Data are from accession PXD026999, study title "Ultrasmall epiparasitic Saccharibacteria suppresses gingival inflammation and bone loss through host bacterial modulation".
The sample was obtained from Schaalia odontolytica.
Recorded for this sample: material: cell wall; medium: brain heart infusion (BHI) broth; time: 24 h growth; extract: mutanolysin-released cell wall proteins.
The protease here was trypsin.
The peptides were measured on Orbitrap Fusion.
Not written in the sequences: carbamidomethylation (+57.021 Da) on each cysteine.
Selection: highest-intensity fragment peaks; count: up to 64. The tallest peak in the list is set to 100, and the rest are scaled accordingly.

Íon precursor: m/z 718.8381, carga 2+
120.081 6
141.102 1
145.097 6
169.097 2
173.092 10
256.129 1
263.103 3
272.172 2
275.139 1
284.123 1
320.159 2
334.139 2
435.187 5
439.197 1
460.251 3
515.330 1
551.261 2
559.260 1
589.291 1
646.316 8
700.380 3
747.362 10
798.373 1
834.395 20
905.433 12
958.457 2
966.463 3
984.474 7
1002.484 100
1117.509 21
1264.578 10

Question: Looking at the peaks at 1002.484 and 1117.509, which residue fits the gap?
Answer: Subtraction gives 115.025, which matches the residue mass of aspartate (D) (115.027).

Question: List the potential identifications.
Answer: TAFDPASTGESTPR (0.99)

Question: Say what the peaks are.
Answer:
120.081,F immonium
141.102,int PA-CO
145.097,a2
169.097,int PA
173.092,b2
256.129,int PAS
263.103,int FD
272.172,y2
284.123,int DPA
320.159,b3
334.139,int AFD
435.187,b4
460.251,y4
559.260,y11(2+)
589.291,y5
646.316,y6
747.362,y7
834.395,y8
905.433,y9
984.474,y10-H2O
1002.484,y10
1117.509,y11
1264.578,y12